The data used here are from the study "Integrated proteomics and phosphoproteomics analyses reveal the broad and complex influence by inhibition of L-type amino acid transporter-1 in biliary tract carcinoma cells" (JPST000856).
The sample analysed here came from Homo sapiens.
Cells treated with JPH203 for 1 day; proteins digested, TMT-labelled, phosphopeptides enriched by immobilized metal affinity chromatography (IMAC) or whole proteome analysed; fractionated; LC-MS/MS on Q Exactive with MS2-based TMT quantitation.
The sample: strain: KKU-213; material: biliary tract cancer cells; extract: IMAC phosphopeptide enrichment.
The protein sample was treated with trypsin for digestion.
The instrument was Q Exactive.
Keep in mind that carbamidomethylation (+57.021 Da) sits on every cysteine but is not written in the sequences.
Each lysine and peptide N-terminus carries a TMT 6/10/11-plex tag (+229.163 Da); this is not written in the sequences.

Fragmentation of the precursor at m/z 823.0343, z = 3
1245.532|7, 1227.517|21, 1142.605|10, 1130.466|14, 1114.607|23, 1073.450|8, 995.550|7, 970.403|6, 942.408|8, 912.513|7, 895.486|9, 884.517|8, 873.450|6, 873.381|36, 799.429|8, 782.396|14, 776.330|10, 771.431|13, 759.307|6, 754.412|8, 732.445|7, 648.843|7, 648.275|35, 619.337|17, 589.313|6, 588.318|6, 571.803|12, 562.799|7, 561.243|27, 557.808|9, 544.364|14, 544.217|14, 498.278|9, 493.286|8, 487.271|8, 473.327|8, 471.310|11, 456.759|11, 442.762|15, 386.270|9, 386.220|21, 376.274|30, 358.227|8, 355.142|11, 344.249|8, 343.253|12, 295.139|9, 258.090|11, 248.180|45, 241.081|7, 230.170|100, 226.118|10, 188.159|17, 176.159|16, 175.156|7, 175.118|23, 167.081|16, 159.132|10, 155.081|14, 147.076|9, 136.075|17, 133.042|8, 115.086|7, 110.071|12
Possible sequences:
1. RYSYLTEPGMS(+79.97)PQSPCER [0.99]
PTMs: phosphorylation on S11
Elemental formula: C99[13C]4H161N27[15N]O36PS2
Precursor error: -4.1 ppm
Precursor neutral mass: 2466.081 Da
Order not fixed by the main ion series: Y2-Y4, T6-E7, P8-G9, M10-S11, P15-E17
Explained peaks: 133.042 (imm C(cam)), 136.075 (imm Y), 175.118 (y1), 230.170 (tag ion), 386.270 (b1), 456.759 (b5 2+), 498.278 (b6-H2O 2+), 544.217 (y4-NH3), 561.243 (y4), 562.799 (b7-H2O 2+), 571.803 (b7 2+), 619.337 (b3-NH3), 648.275 (y5), 648.843 (b9 2+), 759.307 (y6-NH3), 771.431 (a4), 776.330 (y6), 782.396 (b4-NH3), 799.429 (b4), 873.381 (y7), 884.517 (a5), 895.486 (b5-NH3), 912.513 (b5), 942.408 (y8-H3PO4), 995.550 (b6-H2O), 1073.450 (y9-H3PO4), 1114.607 (a7), 1130.466 (y10-H3PO4), 1142.605 (b7), 1227.517 (y11-H3PO4)